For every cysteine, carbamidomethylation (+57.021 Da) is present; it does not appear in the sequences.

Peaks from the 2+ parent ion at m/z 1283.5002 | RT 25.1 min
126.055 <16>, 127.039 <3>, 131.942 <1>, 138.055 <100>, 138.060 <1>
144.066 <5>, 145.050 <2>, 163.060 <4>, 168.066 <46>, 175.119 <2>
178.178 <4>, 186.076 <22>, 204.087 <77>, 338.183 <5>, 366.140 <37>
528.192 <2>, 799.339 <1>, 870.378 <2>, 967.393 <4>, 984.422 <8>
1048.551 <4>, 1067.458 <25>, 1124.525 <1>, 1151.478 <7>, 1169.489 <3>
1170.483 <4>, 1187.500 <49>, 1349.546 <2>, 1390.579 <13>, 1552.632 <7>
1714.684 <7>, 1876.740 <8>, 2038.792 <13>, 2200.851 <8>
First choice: N(+1581.56)ASNMEYR
Conf.: 90%
Chemical formula: C99H160N16O60S
Monoisotopic mass: 2564.9681 Da
Mass error: +6.9 ppm
Intensity explained: 79%
Bonds covered: 4 of 7
Labelled peaks:
126.055 <16> "?", 127.039 <3> "?", 131.942 <1> "?", 138.055 <100> "oxonium HexNAc fragment", 138.060 <1> "?"
144.066 <5> "oxonium HexNAc fragment", 145.050 <2> "?", 163.060 <4> "?", 168.066 <46> "oxonium HexNAc-2H2O", 175.119 <2> "y1"
178.178 <4> "?", 186.076 <22> "oxonium HexNAc-H2O", 204.087 <77> "oxonium HexNAc", 338.183 <5> "y2", 366.140 <37> "oxonium HexHexNAc"
528.192 <2> "oxonium Hex2HexNAc", 799.339 <1> "y6", 870.378 <2> "y7", 967.393 <4> "?", 984.422 <8> "Y0"
1048.551 <4> "?", 1067.458 <25> "?", 1124.525 <1> "?", 1151.478 <7> "?", 1169.489 <3> "?"
1170.483 <4> "?", 1187.500 <49> "Y1", 1349.546 <2> "?", 1390.579 <13> "Y2", 1552.632 <7> "Y3"
1714.684 <7> "Y4", 1876.740 <8> "Y5", 2038.792 <13> "?", 2200.851 <8> "?"

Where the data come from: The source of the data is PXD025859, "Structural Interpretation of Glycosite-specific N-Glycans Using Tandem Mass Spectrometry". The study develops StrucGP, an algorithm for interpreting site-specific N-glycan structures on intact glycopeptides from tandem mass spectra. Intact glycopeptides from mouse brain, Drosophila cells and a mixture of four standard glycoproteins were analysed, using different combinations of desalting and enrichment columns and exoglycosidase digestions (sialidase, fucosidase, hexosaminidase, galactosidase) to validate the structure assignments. The sample: organism: Mus musculus; material: brain; treatment: sialidase. Peptides were produced with trypsin as the protease. Recorded with HCD fragmentation (instrument: Orbitrap Fusion Lumos).